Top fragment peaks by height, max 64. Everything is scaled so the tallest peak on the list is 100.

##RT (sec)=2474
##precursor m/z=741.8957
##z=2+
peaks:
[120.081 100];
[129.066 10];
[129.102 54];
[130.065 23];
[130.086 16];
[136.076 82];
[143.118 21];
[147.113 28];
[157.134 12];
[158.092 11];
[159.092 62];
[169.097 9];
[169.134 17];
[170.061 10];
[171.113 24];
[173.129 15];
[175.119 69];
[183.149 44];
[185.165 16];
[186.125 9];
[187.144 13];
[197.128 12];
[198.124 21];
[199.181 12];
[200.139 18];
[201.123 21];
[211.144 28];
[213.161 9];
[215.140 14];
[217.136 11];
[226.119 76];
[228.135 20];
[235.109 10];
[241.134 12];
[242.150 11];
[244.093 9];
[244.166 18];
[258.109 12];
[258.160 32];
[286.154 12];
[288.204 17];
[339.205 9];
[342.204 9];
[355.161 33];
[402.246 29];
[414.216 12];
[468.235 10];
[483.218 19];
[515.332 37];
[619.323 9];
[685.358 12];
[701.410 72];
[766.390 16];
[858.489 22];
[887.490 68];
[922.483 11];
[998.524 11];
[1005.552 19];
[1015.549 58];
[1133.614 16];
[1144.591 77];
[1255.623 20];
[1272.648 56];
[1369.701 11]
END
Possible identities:
1. LPQEQWWLNLR - very high
Mods: none; Theoretical neutral mass: 1481.7779 Da; Error: -0.7 ppm; Explained intensity: 54%; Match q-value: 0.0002; Neutral mass: 1481.777 Da; Order not fixed by the main ion series: none
Fragment ions: 158.092 y1-NH3, 159.092 Imm-W, 175.119 y1, 183.149 a2, 198.124 internal PQ-CO, 200.139 internal LN-CO, 211.144 b2, 226.119 internal PQ, 228.135 internal LN, 258.109 internal QE, 288.204 y2, 339.205 b3, 355.161 internal PQE, 402.246 y3, 414.216 internal WLN, 483.218 internal PQEQ, 515.332 y4, 685.358 y10 2+, 701.410 y5, 887.490 y6, 998.524 y7-NH3, 1015.549 y7, 1144.591 y8, 1255.623 y9-NH3, 1272.648 y9, 1369.701 y10

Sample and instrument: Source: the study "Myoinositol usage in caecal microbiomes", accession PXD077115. The sample derives from Gallus gallus. The sample: material: enrichment culture cell pellet from caecal digesta; treatment: 13C-labelled myo-inositol, 1 mM; dose: 1 mM; time: 8 hour incubation; medium: anaerobic minimal medium, 39 °C. The digesting enzyme was trypsin. MS/MS on Q Exactive HF, fragmentation by HCD.